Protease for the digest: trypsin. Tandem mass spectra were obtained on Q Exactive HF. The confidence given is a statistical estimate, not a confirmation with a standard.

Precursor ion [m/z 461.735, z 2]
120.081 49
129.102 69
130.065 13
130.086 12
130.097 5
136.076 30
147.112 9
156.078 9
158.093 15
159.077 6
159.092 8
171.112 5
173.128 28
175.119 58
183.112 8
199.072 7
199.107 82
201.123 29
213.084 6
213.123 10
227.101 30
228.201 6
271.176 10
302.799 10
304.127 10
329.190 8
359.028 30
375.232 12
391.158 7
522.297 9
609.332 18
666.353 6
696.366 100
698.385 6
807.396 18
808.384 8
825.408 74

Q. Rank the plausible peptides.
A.
#1 PESSFSIR [98%]

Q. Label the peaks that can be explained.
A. 696.366 -> y6; 199.107 -> a2; 825.408 -> y7; 175.119 -> y1; 120.081 -> Imm-F; 227.101 -> b2; 201.123 -> SI internal; 173.128 -> SI-CO internal; 807.396 -> y7-H2O; 609.332 -> y5; 158.093 -> y1-NH3; 375.232 -> y3; 271.176 -> y2-NH3; 522.297 -> y4; 808.384 -> y7-NH3; 183.112 -> SI-H2O internal

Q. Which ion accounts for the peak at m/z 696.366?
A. The peak at m/z 696.366 belongs to y6, i.e. the last 6 residues (SSFSIR), charge 1+.

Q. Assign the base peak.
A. The m/z 696.366 peak is y6, meaning the last 6 residues (SSFSIR), charge 1+.

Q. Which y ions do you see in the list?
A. y1, y3, y4, y5, y6 and y7.

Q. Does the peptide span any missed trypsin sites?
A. No site was missed.